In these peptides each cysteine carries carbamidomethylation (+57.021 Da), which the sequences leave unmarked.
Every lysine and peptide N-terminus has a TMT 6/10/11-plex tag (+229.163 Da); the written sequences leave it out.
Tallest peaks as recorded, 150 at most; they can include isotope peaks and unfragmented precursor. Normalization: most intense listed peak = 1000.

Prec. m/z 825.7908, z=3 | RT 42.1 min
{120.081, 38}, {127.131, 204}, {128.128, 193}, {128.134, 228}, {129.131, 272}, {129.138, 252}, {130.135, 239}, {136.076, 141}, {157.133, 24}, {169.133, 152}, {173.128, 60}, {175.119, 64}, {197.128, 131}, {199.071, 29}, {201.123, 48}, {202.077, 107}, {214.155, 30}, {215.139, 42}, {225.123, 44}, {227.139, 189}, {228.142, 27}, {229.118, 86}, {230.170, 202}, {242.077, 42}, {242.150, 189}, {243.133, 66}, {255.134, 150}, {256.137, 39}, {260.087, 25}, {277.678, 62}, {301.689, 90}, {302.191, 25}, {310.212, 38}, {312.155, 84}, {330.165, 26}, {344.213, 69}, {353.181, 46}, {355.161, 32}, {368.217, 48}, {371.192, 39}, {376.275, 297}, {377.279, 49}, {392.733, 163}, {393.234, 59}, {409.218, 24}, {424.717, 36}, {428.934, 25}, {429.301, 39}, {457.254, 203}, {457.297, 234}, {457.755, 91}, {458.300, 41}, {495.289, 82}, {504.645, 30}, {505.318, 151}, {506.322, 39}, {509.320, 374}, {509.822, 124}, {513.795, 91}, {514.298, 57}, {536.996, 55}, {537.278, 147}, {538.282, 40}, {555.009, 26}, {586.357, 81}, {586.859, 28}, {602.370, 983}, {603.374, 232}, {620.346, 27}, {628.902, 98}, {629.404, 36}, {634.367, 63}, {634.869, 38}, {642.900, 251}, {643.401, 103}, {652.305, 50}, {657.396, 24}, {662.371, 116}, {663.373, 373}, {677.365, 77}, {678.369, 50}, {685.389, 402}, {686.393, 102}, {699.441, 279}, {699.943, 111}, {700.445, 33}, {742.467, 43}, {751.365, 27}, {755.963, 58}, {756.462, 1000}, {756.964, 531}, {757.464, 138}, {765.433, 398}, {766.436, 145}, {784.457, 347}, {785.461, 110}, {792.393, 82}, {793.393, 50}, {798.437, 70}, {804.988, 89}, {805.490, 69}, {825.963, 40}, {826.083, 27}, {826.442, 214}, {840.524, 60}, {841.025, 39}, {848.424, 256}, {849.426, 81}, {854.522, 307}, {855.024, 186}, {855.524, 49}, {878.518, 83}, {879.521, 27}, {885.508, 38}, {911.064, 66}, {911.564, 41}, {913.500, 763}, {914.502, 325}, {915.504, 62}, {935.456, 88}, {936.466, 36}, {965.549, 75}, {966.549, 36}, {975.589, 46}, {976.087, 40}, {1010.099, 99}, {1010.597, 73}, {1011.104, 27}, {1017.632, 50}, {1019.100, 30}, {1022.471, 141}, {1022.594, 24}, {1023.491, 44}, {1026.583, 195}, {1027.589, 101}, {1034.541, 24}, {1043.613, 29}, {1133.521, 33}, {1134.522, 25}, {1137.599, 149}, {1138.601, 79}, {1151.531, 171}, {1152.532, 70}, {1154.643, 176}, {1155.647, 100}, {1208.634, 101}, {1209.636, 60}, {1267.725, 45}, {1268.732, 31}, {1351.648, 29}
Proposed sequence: NLPMVELQLAN[Deamidated]GSLYPEK (very high, 98%)
Elemental formula: C106[13C]8H185N23[15N]2O33S
Monoisotopic mass: 2474.3496 Da
Explained intensity: 51%
Backbone bonds with an ion: 15 of 17
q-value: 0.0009
Observed mass: 2474.351 Da
Residues the ladder does not order: P3-M4, N11-G12
Assignments: 756.462 -> a5 | 602.370 -> y3 | 913.500 -> b6 | 685.389 -> b4 | 765.433 -> y4 | 784.457 -> b5 | 914.502 -> b6 isotope | 376.275 -> y1 | 129.131 -> reporter | 129.138 -> reporter | 130.135 -> reporter | 457.297 -> b2 | 603.374 -> y3 isotope | 128.134 -> reporter | 127.131 -> reporter | 230.170 -> tag ion | 1026.583 -> b7 | 128.128 -> reporter | 1154.643 -> b8 | 505.318 -> y2 | 1137.599 -> y8 | 766.436 -> y4 isotope | 136.076 -> imm(Y) | 757.464 -> a5 isotope | 785.461 -> b5 isotope | 686.393 -> b4 isotope | 1027.589 -> b7 isotope | 1208.634 -> y9 | 1155.647 -> b8 isotope | 301.689 -> y3++ | 878.518 -> y5 | 1138.601 -> y8 isotope | 965.549 -> y6 | 344.213 -> b1 | 915.504 -> b6 2nd isotope | 1209.636 -> y9 isotope | 377.279 -> y1 isotope | 353.181 -> ELQ-H2O internal | 1267.725 -> b9 | 242.077 -> N[Deamidated]GS-H2O internal | 458.300 -> b2 isotope | 506.322 -> y2 isotope | 371.192 -> ELQ internal | 429.301 -> a2 | 885.508 -> a6 | 966.549 -> y6 isotope | 1268.732 -> b9 isotope | 879.521 -> y5 isotope | 260.087 -> N[Deamidated]GS internal | 302.191 -> y3++ isotope | 657.396 -> a4

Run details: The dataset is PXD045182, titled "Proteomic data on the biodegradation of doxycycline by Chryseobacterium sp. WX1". Biological source: Chryseobacterium sp. P567. Experimental condition: strain: WX1; material: cells; time: 24 h; medium: doxycycline degradation medium. The protease used was trypsin. Fragmentation was carried out by HCD, with Orbitrap Exploris 480 as the instrument.